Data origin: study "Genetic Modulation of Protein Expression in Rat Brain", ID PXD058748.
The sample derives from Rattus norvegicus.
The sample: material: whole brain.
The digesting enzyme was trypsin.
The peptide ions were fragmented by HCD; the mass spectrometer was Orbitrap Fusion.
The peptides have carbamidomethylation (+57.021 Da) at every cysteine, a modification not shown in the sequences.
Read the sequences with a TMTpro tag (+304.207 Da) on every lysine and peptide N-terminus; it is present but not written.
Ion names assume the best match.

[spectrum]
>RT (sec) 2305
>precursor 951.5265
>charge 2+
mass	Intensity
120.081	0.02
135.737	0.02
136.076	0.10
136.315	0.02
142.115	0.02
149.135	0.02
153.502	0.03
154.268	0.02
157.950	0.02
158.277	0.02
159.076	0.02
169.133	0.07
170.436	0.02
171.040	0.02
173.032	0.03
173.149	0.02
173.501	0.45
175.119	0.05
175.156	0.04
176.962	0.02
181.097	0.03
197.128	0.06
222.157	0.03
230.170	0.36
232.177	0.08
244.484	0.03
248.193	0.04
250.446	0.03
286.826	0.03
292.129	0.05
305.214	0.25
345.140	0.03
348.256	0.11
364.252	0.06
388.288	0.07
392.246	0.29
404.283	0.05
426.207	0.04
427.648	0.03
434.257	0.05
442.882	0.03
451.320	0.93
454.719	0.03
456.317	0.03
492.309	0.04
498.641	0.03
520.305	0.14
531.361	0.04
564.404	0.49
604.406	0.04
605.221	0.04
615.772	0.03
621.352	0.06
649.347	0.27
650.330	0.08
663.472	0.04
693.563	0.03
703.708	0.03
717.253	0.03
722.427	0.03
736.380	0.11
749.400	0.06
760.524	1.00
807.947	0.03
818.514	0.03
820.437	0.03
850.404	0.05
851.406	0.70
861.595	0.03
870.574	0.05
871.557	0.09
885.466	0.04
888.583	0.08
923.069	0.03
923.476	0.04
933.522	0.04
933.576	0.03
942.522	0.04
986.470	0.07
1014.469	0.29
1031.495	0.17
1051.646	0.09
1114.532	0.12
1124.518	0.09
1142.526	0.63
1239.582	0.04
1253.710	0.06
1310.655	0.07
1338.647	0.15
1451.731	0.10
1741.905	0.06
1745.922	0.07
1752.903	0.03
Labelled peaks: imm. Y 136.076 | internal-PV-CO 169.133 | internal-PV 197.128 | internal-YQ 292.129 | tag ion 305.214 | internal-QES 345.140 | a(1) 364.252 | b(1) 392.246 | y(1) 451.320 | a(2) 492.309 | b(2) 520.305 | y(2) 564.404 | a(3) 621.352 | b(3) 649.347 | y(3) 663.472 | b(4) 736.380 | y(4) 760.524 | b(5) 851.406 | y(5)-NH3 871.557 | y(5) 888.583 | prec-H2O^2 942.522 | a(6) 986.470 | b(6) 1014.469 | y(6) 1051.646 | a(7) 1114.532 | b(7)-H2O 1124.518 | b(7) 1142.526 | b(8) 1239.582 | y(8) 1253.710 | a(9) 1310.655 | b(9) 1338.647 | b(10) 1451.731
Candidate: SQESDYQPVIK, 0.99
PTMs: only the fixed ones | Calculated mass: 1901.0391 Da | Share of listed intensity explained: 68% | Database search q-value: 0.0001 | Protein: Intraflagellar transport 74 homolog (Chlamydomonas) (Ift74, F7FIM8) | Taxon: Rattus norvegicus